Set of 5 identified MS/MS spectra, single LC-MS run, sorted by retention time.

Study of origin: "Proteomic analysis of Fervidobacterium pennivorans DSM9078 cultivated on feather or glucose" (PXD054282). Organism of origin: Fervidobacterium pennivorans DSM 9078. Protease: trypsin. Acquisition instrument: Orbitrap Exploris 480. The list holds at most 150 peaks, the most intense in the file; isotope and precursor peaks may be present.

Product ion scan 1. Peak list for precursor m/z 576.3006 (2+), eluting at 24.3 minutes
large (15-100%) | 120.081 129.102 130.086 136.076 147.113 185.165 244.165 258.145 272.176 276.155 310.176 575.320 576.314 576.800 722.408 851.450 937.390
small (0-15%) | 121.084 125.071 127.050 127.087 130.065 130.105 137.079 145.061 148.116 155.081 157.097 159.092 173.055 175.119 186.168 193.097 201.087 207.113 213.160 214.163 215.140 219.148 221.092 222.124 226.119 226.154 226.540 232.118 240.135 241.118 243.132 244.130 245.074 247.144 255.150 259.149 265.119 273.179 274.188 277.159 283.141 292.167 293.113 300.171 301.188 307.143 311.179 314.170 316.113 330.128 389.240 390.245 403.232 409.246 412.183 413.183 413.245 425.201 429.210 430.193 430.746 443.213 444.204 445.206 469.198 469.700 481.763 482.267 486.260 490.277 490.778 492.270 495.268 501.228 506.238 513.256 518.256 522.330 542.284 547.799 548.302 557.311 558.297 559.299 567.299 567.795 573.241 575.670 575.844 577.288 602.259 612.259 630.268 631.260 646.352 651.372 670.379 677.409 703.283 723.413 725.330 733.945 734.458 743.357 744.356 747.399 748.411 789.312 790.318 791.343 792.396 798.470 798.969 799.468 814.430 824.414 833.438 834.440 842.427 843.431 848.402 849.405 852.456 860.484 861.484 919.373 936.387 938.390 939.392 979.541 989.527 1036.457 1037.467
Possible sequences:
  GDKEAELVYK | 99%
Modifications: none
Chemical formula: C51H82N12O18
Bond coverage: 8 of 9
Source protein: Probable butyrate kinase (buk, H9UAE4)
Assignments:
129.102 → y1-H2O
147.113 → y1
136.076 → imm(Y)
310.176 → y2
851.450 → y7
722.408 → y6
130.086 → y1-NH3
852.456 → y7 isotope
743.357 → b7
490.277 → y8²⁺
430.193 → b4
412.183 → b4-H2O
723.413 → y6 isotope
842.427 → b8
630.268 → b6
283.141 → b3-H2O
314.170 → internal AEL
409.246 → y3
130.105 → y1-H2O isotope
443.213 → internal EAEL
522.330 → y4
330.128 → internal EAE
311.179 → y2 isotope
490.778 → y8²⁺ isotope
651.372 → y5
292.167 → y2-H2O
833.438 → y7-H2O
481.763 → y8-NH3²⁺
843.431 → b8 isotope
173.055 → b2
567.299 → precursor-H2O²⁺
979.541 → y8
501.228 → b5
744.356 → b7 isotope
824.414 → b8-H2O
814.430 → a8
137.079 → imm(Y) isotope
148.116 → y1 isotope
482.267 → y8-NH3²⁺ isotope
145.061 → a2
612.259 → b6-H2O
413.183 → b4-H2O isotope
834.440 → y7-H2O isotope

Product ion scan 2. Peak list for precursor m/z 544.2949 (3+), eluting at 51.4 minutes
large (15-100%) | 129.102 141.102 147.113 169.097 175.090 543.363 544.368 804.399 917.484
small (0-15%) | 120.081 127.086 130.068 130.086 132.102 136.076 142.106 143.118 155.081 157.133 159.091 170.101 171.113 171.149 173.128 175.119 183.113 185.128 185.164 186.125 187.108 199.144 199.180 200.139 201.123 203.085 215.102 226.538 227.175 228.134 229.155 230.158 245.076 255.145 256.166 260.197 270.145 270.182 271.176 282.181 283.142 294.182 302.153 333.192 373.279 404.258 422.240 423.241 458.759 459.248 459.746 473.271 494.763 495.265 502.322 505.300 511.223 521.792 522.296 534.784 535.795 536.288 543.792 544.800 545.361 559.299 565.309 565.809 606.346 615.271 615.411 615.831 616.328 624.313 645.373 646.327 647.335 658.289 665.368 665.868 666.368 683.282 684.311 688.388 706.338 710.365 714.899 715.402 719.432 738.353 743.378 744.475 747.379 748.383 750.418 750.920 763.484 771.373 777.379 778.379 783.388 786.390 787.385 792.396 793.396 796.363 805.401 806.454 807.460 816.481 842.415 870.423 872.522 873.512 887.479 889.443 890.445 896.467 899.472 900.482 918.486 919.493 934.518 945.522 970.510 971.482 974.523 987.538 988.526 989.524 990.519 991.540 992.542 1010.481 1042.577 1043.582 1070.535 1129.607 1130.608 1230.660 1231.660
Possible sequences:
  MAVVTSPEKAEEVLK | 99%
Modifications: none
Chemical formula: C71H123N17O24S
Bond coverage: 11 of 14
Source protein: Phosphoribosylformylglycinamidine synthase subunit PurL (purL, H9UD59)
Assignments:
129.102 → y1-H2O
147.113 → y1
175.090 → a2
203.085 → b2
130.086 → y1-NH3
1042.577 → y9
521.792 → y9²⁺
260.197 → y2
665.368 → y12²⁺
615.831 → y11²⁺
714.899 → y13²⁺
1230.660 → y11
1043.582 → y9 isotope
565.309 → y10²⁺
522.296 → y9²⁺ isotope
665.868 → y12²⁺ isotope
750.418 → y14²⁺
715.402 → y13²⁺ isotope
1129.607 → y10
302.153 → b3
616.328 → y11²⁺ isotope
1231.660 → y11 isotope
565.809 → y10²⁺ isotope
750.920 → y14²⁺ isotope
688.388 → y6
1130.608 → y10 isotope
816.481 → y7
945.522 → y8
666.368 → y12²⁺ 2nd isotope
270.182 → internal AVV
473.271 → y8²⁺

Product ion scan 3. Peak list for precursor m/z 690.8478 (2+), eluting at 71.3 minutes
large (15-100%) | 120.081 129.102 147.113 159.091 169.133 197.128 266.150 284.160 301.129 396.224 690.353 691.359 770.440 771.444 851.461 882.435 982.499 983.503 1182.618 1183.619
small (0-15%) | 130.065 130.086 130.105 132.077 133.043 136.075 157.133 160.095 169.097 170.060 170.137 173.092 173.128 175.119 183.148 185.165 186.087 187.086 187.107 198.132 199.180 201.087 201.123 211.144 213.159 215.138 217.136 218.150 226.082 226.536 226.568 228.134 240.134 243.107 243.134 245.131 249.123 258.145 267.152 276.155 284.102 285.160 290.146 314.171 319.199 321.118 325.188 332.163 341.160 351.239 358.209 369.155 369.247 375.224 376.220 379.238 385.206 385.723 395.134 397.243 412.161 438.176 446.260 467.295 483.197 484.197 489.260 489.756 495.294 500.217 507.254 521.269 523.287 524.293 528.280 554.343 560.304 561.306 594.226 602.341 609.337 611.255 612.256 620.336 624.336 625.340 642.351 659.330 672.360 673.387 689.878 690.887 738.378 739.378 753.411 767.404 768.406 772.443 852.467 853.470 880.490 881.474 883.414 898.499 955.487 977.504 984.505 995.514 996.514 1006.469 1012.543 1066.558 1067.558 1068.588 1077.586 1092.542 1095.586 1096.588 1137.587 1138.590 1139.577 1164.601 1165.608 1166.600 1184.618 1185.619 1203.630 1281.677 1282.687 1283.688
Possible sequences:
  (pyro)-QAWNQPINAVEK | 99%
Modifications: cyclisation to pyroglutamate on the N-terminus
Chemical formula: C62H93N17O19
Bond coverage: 9 of 11
Source protein: Phosphomannomutase (Ferpe_0261, H9UA64)
Assignments:
770.440 → y7
159.091 → imm(W)
129.102 → y1-H2O
771.444 → y7 isotope
147.113 → y1
396.224 → internal PINA
560.304 → y5
995.514 → y9-NH3
881.474 → y8-NH3
611.255 → b5
369.155 → b3
624.336 → internal PINAVE
130.086 → y1-NH3
483.197 → b4
258.145 → y2-H2O
276.155 → y2
673.387 → y6
495.294 → internal PINAV
996.514 → y9-NH3 isotope
446.260 → y4
341.160 → a3
594.226 → b5-NH3
375.224 → y3
325.188 → internal PIN
1012.543 → y9
561.306 → y5 isotope
625.340 → internal PINAVE isotope
160.095 → imm(W) isotope
898.499 → y8
880.490 → y8-H2O
612.256 → b5 isotope
772.443 → y7 2nd isotope
1006.469 → b9
130.105 → y1-H2O isotope
753.411 → y7-NH3
385.723 → y7²⁺
484.197 → b4 isotope
Likely interfering peptide: IEAAIDFVTSTGR, charge 2, m/z 690.36; its peaks: y1 175.119, b2 243.134, b3 314.171, b4 385.206, y5 521.269, y6 620.336, y7 767.404, y8 882.435, y10 1066.558, y11 1137.587

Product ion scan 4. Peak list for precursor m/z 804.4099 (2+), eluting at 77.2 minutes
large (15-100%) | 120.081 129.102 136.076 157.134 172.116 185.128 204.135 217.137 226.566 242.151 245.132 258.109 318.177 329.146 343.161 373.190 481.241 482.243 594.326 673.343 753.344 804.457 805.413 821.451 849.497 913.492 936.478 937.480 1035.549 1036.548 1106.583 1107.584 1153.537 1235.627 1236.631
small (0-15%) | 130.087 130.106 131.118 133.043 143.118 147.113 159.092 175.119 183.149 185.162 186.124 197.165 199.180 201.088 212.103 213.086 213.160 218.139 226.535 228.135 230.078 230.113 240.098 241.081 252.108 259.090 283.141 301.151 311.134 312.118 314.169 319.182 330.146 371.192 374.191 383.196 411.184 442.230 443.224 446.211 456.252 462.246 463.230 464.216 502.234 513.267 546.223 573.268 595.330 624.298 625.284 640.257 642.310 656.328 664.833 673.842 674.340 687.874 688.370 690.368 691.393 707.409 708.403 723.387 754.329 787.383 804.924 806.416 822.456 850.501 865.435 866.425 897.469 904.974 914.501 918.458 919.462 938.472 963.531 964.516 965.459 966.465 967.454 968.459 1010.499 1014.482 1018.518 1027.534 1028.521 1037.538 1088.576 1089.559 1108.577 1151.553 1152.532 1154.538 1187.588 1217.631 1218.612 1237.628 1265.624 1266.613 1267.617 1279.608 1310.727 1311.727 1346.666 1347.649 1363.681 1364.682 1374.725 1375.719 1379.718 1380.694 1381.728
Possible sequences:
  MLQEAVDNLIYNGK | 99%
Modifications: none
Chemical formula: C70H114N18O23S
Bond coverage: 12 of 13
Source protein: DNA-directed RNA polymerase subunit beta' (rpoC, H9UF08)
Assignments:
217.137 → a2
481.241 → y4
936.478 → y8
129.102 → y1-H2O
1106.583 → y10
318.177 → y3
594.326 → y5
1235.627 → y11
136.076 → imm(Y)
1035.549 → y9
204.135 → y2
258.109 → internal QE
329.146 → internal QEA
245.132 → b2
937.480 → y8 isotope
1107.584 → y10 isotope
373.190 → b3
821.451 → y7
1236.631 → y11 isotope
482.243 → y4 isotope
242.151 → internal LQ
1036.548 → y9 isotope
673.343 → y12-H2O²⁺
343.161 → internal DNL
673.842 → y12-H2O²⁺ isotope
464.216 → y4-NH3
147.113 → y1
301.151 → y3-NH3
442.230 → internal LQEA
502.234 → b4
707.409 → y6
1346.666 → y12-NH3
595.330 → y5 isotope
218.139 → a2 isotope
573.268 → b5
230.113 → internal QE-CO
1363.681 → y12
1364.682 → y12 isotope
230.078 → internal DN
822.456 → y7 isotope
240.098 → internal QE-H2O
1108.577 → y10 2nd isotope
311.134 → internal QEA-H2O
1237.628 → y11 2nd isotope
371.192 → internal LQE
1089.559 → y10-NH3
130.087 → y1-NH3
1018.518 → y9-NH3
130.106 → y1-H2O isotope
201.088 → internal EA
319.182 → y3 isotope
374.191 → b3 isotope
1088.576 → y10-H2O
186.124 → y2-H2O
674.340 → y12-H2O²⁺ 2nd isotope
463.230 → y4-H2O
228.135 → internal NL
330.146 → internal QEA isotope

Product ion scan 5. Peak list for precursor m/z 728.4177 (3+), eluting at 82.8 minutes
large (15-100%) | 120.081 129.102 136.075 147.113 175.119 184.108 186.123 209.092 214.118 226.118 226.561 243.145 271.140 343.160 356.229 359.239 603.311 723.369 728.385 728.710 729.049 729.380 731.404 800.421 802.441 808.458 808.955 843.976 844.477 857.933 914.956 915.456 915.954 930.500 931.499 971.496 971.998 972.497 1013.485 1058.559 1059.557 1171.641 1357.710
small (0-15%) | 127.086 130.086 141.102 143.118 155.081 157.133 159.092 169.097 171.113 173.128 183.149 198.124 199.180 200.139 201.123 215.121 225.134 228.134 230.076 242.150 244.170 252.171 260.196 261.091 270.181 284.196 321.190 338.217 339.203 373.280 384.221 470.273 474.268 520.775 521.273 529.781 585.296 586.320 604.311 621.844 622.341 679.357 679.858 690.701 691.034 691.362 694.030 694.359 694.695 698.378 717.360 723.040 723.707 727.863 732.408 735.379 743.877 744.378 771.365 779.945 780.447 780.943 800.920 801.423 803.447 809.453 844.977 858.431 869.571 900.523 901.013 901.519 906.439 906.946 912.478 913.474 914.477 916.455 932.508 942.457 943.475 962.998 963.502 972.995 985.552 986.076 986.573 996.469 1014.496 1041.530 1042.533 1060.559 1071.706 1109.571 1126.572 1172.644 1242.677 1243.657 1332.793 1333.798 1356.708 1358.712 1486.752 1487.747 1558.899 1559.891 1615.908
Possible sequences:
  NVGIIAGPEGGFSQKELLLLK | 99%
Modifications: none
Chemical formula: C100H167N25O29
Bond coverage: 10 of 20
Source protein: Ribosomal RNA small subunit methyltransferase E (Ferpe_0411, H9UAK8)
Assignments:
129.102 → y1-H2O
186.123 → a2
214.118 → b2
226.118 → internal AGP
243.145 → a3
120.081 → imm(F)
271.140 → b3
808.458 → y15²⁺
844.477 → y16²⁺ isotope
808.955 → y15²⁺ isotope
147.113 → y1
843.976 → y16²⁺
779.945 → y14²⁺
900.523 → y17²⁺
260.196 → y2
809.453 → y15²⁺ 2nd isotope
780.447 → y14²⁺ isotope
339.203 → internal IAGP
844.977 → y16²⁺ 2nd isotope
384.221 → b4
284.196 → internal GII
1332.793 → y12
130.086 → y1-NH3
242.150 → internal IAG
780.943 → y14²⁺ 2nd isotope
1333.798 → y12 isotope
1615.908 → y15
270.181 → internal VGI
373.280 → y3
1558.899 → y14
215.121 → b2 isotope
1559.891 → y14 isotope
Likely interfering peptide: NKLNDLEDALQQAKEDLAR, charge 3, m/z 728.71; its peaks: y1 175.119, b3 356.229, y3 359.239, b4 470.273, y4 474.268, b5 585.296, y5 603.311, b6 698.378, y6 731.404, y7 802.441, y8 930.500, b8 942.457, b9 1013.485, y9 1058.559, b10 1126.572, y10 1171.641, y11 1242.677, y12 1357.710, y13 1486.752